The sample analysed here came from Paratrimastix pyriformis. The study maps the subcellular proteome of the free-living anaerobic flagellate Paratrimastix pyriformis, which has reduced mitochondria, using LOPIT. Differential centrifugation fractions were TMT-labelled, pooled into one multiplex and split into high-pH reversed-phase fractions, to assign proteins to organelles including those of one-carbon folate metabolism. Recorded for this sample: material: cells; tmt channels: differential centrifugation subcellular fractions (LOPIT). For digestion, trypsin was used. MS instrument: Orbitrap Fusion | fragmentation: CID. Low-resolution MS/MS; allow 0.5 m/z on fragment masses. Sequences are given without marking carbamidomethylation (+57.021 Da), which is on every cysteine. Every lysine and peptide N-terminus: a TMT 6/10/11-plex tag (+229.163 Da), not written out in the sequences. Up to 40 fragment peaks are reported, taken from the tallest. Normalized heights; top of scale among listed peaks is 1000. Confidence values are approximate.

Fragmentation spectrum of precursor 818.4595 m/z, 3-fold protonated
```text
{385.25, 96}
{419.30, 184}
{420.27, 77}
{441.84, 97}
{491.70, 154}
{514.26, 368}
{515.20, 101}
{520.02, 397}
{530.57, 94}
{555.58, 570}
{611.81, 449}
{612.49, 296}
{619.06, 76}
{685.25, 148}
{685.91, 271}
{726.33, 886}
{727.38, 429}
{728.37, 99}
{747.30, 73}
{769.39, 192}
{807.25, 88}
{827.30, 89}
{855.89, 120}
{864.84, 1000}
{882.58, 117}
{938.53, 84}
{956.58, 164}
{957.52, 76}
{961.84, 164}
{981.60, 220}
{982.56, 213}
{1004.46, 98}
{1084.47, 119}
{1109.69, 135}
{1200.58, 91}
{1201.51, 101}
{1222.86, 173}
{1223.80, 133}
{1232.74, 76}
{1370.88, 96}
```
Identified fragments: 514.26 [y(4)]; 726.33 [y(6) +PD]; 827.30 [y(7) +T]; 956.58 [y(8) +E]; 1084.47 [y(9) +Q]; 769.39 [b(6)]; 385.25 [b(6)^2+]; 882.58 [b(7) +L]; 441.84 [b(7)^2+]; 981.60 [b(8) +V]; 520.02 [b(9)^2+ +G]; 1109.69 [b(10) +A]; 555.58 [b(10)^2+]; 1222.86 [b(11) +L]; 611.81 [b(11)^2+]; 685.91 [b(12)^2+ +F]; 864.84 [b(15)^2+ +QET]; 515.20 [y(4) iso1]; 727.38 [y(6) iso1]; 957.52 [y(8) iso1]; 1223.80 [b(11) iso1]
Candidate peptides:
- ALGGLQLVGALFQETPDPELR (0.99)
Modified residues: only the fixed ones
Formula: C108[13C]4H182N27[15N]O33
Monoisotopic mass: 2452.3529 Da
Error: +1.6 ppm
Matched intensity: 72%
Cleavages seen: 11 of 20
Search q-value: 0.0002
Protein: Vacuolar protein 8 (PAPYR_2405, A0ABQ8UQA5)
Residues: 3274-3294
Protein's organism: Paratrimastix pyriformis
Measured neutral mass: 2452.357 Da
Residues the ladder does not order: A1-Q6, P16-D17, P18-R21